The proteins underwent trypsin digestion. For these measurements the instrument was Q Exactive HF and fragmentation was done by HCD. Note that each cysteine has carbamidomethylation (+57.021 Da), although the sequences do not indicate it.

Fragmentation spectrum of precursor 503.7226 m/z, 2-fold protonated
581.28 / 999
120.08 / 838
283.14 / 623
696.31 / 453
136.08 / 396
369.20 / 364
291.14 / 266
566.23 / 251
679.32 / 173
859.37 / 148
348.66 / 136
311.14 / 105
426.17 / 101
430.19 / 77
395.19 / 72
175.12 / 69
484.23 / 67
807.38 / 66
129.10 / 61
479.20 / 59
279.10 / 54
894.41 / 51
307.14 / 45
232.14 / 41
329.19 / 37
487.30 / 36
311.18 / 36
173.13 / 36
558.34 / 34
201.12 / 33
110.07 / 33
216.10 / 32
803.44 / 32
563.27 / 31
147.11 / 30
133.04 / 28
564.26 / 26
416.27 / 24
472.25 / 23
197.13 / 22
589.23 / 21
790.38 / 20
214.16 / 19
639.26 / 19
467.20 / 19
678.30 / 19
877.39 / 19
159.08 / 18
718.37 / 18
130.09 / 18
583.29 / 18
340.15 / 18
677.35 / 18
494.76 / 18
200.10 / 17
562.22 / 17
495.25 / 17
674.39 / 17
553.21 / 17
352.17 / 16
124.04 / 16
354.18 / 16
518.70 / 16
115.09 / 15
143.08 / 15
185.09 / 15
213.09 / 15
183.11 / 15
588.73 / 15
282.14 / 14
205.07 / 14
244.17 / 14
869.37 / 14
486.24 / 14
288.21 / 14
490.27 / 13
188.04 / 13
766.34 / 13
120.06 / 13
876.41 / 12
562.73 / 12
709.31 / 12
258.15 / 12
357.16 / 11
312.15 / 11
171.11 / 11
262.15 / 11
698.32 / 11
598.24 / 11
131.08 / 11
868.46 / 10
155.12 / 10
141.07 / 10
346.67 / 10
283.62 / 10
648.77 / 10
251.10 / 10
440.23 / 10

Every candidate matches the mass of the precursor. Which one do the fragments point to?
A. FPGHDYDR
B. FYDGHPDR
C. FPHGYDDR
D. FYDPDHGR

The answer is D.

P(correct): 99%
Explained peaks:
| m/z | ion |
|---|---|
| 581.28 | y5 |
| 120.08 | imm F |
| 283.14 | a2 |
| 696.31 | y6 |
| 136.08 | imm Y |
| 369.20 | y3 |
| 291.14 | y5^2 |
| 859.37 | y7 |
| 348.66 | y6^2 |
| 311.14 | b2 |
| 426.17 | b3 |
| 430.19 | y7^2 |
| 175.12 | y1 |
| 484.23 | y4 |
| 279.10 | YD internal |
| 232.14 | y2 |
| 110.07 | imm H |
| 467.20 | y4-NH3 |
| 678.30 | y6-H2O |
| 352.17 | y3-NH3 |
| 185.09 | DP-CO internal |
| 213.09 | DP internal |
| 282.14 | y5-H2O^2 |
| 251.10 | YD-CO internal |
Probably co-isolated: LSQISGCSR, 2+, precursor 504.25. Ions: b2 201.12, y4 479.20, y5 566.23, y6 679.32, y7 807.38, y8 894.41